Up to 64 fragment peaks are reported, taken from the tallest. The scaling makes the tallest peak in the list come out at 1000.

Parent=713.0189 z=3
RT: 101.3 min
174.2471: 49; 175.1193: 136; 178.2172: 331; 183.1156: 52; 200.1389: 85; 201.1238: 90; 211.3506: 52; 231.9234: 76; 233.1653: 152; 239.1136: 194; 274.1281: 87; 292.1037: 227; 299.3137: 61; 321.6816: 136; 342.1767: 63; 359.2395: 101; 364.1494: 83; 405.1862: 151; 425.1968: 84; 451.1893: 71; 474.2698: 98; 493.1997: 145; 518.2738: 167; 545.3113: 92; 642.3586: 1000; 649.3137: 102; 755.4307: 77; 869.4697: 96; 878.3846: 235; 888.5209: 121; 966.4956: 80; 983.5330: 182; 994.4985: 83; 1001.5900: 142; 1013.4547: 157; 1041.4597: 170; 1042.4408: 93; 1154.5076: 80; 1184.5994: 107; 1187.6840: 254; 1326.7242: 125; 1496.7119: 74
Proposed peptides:
  D[Dehydrated]GHLLMDGGYINNLPADIAR: 0.85
Modifications: dehydration on D1 | Monoisotopic mass: 2136.0422 Da | Error: -3.4 ppm | Source protein: Patatin-like phospholipase domain-containing protein 6 (PNPLA6, Q8IY17) | Position in protein: 1128-1147 | Protein's organism: Homo sapiens | Observed mass: 2136.035 Da
Assigned peaks: 175.1193 (y1); 359.2395 (y3); 474.2698 (y4); 545.3113 (y5); 642.3586 (y6); 321.6816 (y6++); 755.4307 (y7); 869.4697 (y8); 983.5330 (y9); 292.1037 (b3); 405.1862 (b4); 518.2738 (b5); 649.3137 (b6); 878.3846 (b9); 1041.4597 (b10); 1154.5076 (b11); 966.4956 (y9-NH3); 1013.4547 (a10); 342.1767 (internal INN)

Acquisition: The sample is from Homo sapiens. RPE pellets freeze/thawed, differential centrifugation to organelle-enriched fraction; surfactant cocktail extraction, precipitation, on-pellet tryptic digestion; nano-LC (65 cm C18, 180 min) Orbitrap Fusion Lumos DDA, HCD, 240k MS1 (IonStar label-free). Sample conditions: material: retinal pigment epithelium, organelle-enriched fraction; clinical group: early AMD (Minnesota Grading System stage 2). Cleavage enzyme: trypsin. Measurements were performed with Orbitrap Fusion Lumos as the instrument.